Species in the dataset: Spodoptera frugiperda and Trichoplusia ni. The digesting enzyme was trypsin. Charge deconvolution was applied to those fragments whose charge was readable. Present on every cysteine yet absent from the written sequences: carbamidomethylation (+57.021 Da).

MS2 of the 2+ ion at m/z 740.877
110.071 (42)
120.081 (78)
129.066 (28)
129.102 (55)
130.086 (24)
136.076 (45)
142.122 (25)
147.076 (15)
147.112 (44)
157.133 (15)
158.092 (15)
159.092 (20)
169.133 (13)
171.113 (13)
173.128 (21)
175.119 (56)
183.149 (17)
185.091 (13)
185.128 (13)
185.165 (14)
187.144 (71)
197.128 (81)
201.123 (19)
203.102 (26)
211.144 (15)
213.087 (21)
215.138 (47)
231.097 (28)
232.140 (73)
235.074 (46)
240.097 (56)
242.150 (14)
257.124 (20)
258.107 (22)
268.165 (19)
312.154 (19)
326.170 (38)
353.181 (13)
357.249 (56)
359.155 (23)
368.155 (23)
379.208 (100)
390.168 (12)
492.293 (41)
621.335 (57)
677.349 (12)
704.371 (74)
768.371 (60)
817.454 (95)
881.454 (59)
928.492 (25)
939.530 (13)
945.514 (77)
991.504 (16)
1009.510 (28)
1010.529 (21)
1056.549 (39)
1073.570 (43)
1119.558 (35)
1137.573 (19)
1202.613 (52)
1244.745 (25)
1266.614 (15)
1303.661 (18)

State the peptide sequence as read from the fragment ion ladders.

A precursor at m/z 740.877 with charge 2+ means a neutral mass of 1479.739 Da.

y series | from C-terminus | start H2O + H+ (19.018):
y1 175.119: +156.101 = R
y2 232.140: +57.021 = G
y3 379.208: +147.068 = F
y4 492.293: +113.085 = L/I
y5 621.335: +129.042 = E
y6 768.371: +147.036 = M(+15.99)
y7 881.454: +113.083 = L/I
y8 1009.510: +128.056 = Q
y9 1137.573: +128.063 = Q
y10 1266.614: +129.041 = E
Going from the last y ion to the whole peptide (MH+): 214.13 = a gap, perhaps L/I + T

What the steps support is <gap 214.13>EQQLM[+15.9949]ELFGR; they leave the rest open. Leu and Ile weigh the same, so both are written L.

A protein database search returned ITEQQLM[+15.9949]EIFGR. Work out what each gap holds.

IT weighs 214.132, for the gap of 214.13.
Its calculated mass is 1479.739 Da, and the precursor gives 1479.739.

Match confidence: near certain
Peak labels:
  175.119 y1
  232.140 y2
  379.208 y3
  492.293 y4
  621.335 y5
  768.371 y6
  881.454 y7
  1009.510 y8
  1137.573 y9
  1266.614 y10
  215.138 b2
  158.092 y1-NH3
  704.371 y6-CH4SO
  817.454 y7-CH4SO
  945.514 y8-CH4SO
  991.504 y8-H2O
  1073.570 y9-CH4SO
  1119.558 y9-H2O
  1202.613 y10-CH4SO
  1303.661 y11-CH4SO
  197.128 b2-H2O
  326.170 b3-H2O
  187.144 a2
  359.155 int(TEQ)
  390.168 int(LM[+15.9949]E)
  120.081 imm(F)